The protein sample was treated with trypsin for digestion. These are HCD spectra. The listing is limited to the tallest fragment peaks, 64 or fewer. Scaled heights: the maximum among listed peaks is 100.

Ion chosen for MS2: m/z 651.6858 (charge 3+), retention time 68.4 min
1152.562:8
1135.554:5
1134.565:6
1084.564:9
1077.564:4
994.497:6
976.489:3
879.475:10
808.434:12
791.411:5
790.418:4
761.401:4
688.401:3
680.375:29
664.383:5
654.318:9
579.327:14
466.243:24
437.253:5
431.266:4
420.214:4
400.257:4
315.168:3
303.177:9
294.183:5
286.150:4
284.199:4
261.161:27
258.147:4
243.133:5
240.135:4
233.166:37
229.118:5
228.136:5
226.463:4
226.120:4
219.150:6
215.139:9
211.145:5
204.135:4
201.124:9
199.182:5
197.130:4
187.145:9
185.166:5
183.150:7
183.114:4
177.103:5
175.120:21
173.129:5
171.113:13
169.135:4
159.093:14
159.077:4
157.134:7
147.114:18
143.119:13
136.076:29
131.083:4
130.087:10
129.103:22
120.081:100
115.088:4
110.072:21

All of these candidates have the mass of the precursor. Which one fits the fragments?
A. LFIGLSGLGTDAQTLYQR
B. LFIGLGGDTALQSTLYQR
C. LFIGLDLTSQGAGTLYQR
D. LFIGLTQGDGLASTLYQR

Select A (LFIGLSGLGTDAQTLYQR). Ion types: b and y; matched: 13 for A, 8 for B, 9 for C and 8 for D.

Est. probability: 99%
Annotated peaks:
Imm-F	120.081
a2+	233.166
Imm-Y	136.076
y5+	680.375
b2+	261.161
y3+	466.243
y1+	175.120
y4+	579.327
int. IG-CO	143.119
int. IG	171.113
y6+	808.434
y7+	879.475
int. LS	201.124
y2+	303.177
int. TL-CO	187.145
int. TL	215.139
y10+	1152.562
y10-H2O+	1134.565
y8+	994.497
y6-NH3+	791.411
y10-NH3+	1135.554
int. GLG	228.136
int. LS-CO	173.129
int. GT	159.077
int. LS-H2O	183.114
int. TL-H2O	197.130
y15++	790.418
int. IGL	284.199
y2-NH3+	286.150
b4+	431.266
int. GLS	258.147
int. GLS-H2O	240.135
int. GT-CO	131.083
int. GLSG	315.168
y8-H2O+	976.489
b7+	688.401